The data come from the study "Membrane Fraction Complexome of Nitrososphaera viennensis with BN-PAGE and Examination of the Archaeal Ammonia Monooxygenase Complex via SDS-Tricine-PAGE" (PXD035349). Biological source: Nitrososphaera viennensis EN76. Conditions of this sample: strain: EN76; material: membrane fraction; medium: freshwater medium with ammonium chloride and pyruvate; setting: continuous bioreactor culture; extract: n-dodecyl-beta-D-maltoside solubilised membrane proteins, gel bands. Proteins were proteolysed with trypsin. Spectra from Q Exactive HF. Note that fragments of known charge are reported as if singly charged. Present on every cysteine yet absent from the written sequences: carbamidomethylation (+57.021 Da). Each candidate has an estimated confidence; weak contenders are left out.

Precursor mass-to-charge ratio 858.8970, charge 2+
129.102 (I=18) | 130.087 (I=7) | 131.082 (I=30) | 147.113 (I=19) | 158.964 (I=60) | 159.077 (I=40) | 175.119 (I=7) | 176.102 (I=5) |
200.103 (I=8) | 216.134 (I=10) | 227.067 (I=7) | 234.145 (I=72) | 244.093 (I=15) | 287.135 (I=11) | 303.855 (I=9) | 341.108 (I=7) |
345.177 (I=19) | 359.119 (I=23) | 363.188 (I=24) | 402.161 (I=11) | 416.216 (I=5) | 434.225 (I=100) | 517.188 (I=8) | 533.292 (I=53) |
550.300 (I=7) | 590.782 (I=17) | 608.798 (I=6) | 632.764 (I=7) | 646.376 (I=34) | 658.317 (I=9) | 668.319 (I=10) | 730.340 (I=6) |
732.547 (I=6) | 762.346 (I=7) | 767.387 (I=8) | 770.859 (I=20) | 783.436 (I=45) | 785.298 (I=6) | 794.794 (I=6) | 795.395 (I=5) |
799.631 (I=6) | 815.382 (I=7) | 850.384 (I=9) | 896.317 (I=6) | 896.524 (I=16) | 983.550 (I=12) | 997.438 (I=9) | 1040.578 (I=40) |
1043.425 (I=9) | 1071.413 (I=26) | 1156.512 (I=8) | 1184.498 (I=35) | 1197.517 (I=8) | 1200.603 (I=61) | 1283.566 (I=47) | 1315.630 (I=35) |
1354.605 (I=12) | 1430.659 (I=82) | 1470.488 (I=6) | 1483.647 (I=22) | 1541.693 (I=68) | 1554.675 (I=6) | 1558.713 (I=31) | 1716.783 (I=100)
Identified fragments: 147.113 [y1] | 234.145 [y2] | 363.188 [y3] | 434.225 [y4] | 533.292 [y5] | 646.376 [y6] | 783.436 [y7] | 896.524 [y8] | 983.550 [y9] | 1040.578 [y10] | 1200.603 [y11] | 1315.630 [y12] | 658.317 [y12++] | 1430.659 [y13] | 1558.713 [y14] | 815.382 [y15++] | 159.077 [b2] | 287.135 [b3] | 402.161 [b4] | 517.188 [b5] | 1071.413 [b10] | 1184.498 [b11] | 1283.566 [b12] | 1354.605 [b13] | 1483.647 [b14] | 129.102 [y1-H2O] | 130.087 [y1-NH3] | 216.134 [y2-H2O] | 345.177 [y3-H2O] | 416.216 [y4-H2O] | 1541.693 [y14-NH3] | 770.859 [y14-H2O++] | 131.082 [a2] | 1043.425 [a10] | 1156.512 [a11] | 850.384 [p-NH3++] | 1716.783 [p] | 200.103 [int. AQ] | 244.093 [int. QD] | 359.119 [int. QDD]
Ranking:
- SAQDDCGSLHLVAESK (confidence 0.99)
Elemental formula: C69H113N21O28S
Theoretical neutral mass: 1715.7785 Da
Mass error: +0.6 ppm
Organism: Nitrososphaera viennensis